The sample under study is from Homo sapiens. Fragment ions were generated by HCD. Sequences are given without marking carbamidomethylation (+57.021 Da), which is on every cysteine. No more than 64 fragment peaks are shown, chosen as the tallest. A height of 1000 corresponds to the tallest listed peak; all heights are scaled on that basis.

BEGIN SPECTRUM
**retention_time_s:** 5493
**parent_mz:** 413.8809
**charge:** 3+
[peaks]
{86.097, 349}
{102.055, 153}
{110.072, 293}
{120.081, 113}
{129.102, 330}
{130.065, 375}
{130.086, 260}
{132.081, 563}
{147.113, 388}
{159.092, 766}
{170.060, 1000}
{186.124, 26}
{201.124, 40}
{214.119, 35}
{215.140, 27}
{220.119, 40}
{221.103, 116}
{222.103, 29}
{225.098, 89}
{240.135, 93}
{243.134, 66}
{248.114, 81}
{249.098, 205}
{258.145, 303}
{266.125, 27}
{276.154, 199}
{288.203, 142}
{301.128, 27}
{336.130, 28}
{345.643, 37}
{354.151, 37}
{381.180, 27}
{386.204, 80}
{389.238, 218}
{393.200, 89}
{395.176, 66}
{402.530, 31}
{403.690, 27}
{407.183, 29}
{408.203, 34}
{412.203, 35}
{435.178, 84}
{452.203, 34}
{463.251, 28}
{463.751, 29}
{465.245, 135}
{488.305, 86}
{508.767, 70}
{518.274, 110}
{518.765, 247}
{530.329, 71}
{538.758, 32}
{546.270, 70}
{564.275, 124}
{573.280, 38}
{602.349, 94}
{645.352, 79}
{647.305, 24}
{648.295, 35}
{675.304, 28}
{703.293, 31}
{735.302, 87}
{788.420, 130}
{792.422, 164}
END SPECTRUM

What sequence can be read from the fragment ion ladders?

With a charge of 3+, the precursor at m/z 413.8809 amounts to 1238.621 Da as a neutral molecule.

y ions, from the C-terminus, starting at water plus a proton (19.018):
y1 147.113: +128.095 = K
y2 276.154: +129.041 = E
y3 389.238: +113.084 = L/I
y4 488.305: +99.067 = V
y5 602.349: +114.044 = N
y6 788.420: +186.071 = W
Gap from the last y ion to MH+: 451.21 = residues left unassigned

Reading, N- to C-terminus: <gap 451.21>WNVLEK (unresolved stretches are given as masses). L stands for leucine or isoleucine, which have the same mass.

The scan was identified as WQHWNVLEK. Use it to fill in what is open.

- WQH: calculated 451.197, observed 451.21
Whole peptide: calculated 1238.620 Da, measured 1238.621.

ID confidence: near certain, 99%
Interpreted peaks: {"86.097": "immonium L/I", "102.055": "immonium E", "110.072": "immonium H", "129.102": "y_1-H2O", "130.086": "y_1-NH3", "147.113": "y_1", "159.092": "immonium W", "186.124": "int(NV-CO)", "214.119": "int(NV)", "215.140": "int(LE-CO)", "243.134": "int(LE)", "258.145": "y_2-H2O", "266.125": "int(QH)", "276.154": "y_2", "301.128": "int(WN)", "386.204": "y_6-NH3^2", "389.238": "y_3", "408.203": "p-NH3^3", "435.178": "b_3-NH3", "452.203": "b_3", "463.251": "y_7^2", "463.751": "y_7^2 iso1", "488.305": "y_4", "518.274": "y_8-H2O^2", "518.765": "y_8-NH3^2", "538.758": "b_8-NH3^2", "602.349": "y_5", "735.302": "b_5-NH3", "788.420": "y_6"}